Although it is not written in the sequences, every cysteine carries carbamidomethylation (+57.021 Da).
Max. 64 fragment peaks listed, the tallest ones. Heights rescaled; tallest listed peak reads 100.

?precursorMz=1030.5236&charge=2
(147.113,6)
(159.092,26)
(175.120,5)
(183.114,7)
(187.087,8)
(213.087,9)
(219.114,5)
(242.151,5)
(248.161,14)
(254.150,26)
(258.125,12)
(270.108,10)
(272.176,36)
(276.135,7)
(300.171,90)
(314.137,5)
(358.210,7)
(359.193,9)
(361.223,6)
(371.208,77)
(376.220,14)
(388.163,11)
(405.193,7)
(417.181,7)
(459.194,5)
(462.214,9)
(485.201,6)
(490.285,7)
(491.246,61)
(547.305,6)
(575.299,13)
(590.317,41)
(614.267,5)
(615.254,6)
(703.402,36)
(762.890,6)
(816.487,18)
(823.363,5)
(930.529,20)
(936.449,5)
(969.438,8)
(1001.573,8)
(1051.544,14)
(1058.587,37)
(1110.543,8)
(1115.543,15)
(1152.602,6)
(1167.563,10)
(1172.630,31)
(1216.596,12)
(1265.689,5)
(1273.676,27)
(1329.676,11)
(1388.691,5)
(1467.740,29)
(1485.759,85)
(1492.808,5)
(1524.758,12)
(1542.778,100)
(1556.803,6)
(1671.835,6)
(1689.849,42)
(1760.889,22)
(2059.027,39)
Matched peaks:
m/z 147.113: y1 +K
m/z 248.161: y2 +T
m/z 376.220: y3 +Q
m/z 491.246: y4 +D
m/z 590.317: y5 +V
m/z 703.402: y6 +L
m/z 816.487: y7 +L
m/z 930.529: y8 +N
m/z 1001.573: y9 +A
m/z 1058.587: y10 +G
m/z 1172.630: y11 +N
m/z 1273.676: y12 +T
m/z 1485.759: y14 +PD
m/z 1542.778: y15 +G
m/z 1689.849: y16 +F
m/z 1760.889: y17 +A
m/z 300.171: b2 +IW
m/z 371.208: b3 +A
m/z 575.299: b5 +FG
m/z 358.210: y3-18
m/z 359.193: y3-17
m/z 1467.740: y14-18
m/z 1524.758: y15-18
m/z 762.890: y15-18^2+
m/z 1671.835: y16-18
m/z 272.176: a2
m/z 547.305: a5
m/z 213.087: internal PD
m/z 219.114: internal AF
m/z 258.125: internal WA
m/z 270.108: internal GPD
m/z 276.135: internal AFG
m/z 314.137: internal PDT
m/z 405.193: internal WAF
m/z 417.181: internal FGPD
m/z 462.214: internal WAFG
m/z 485.201: internal PDTNG
m/z 159.092: imm(W)
Putative IDs:
#1 IWAFGPDTNGANLLVDQTK: firm
Calculated mass: 2059.0375 Da | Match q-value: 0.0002 | Protein: Elongation factor 2 (SMACR_00852, A0A8S9A7J5) | Residues: 634-652 | Residues the ladder does not order: I1-W2, P6-D7

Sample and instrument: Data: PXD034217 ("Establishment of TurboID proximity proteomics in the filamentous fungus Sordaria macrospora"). Organism of origin: Sordaria macrospora. Recorded for this sample: material: mycelium; medium: Sordaria Westergaard's medium with 50 nM biotin and 40 mg/L arginine; time: 4 days growth; treatment: biotin boost 10 µM, 30 min; extract: biotin affinity purification (Strep-Tactin). enzyme=trypsin. Acquisition was done on Q Exactive HF. Multiply charged fragments may be listed at their singly charged m/z, since the data were charge-deconvoluted.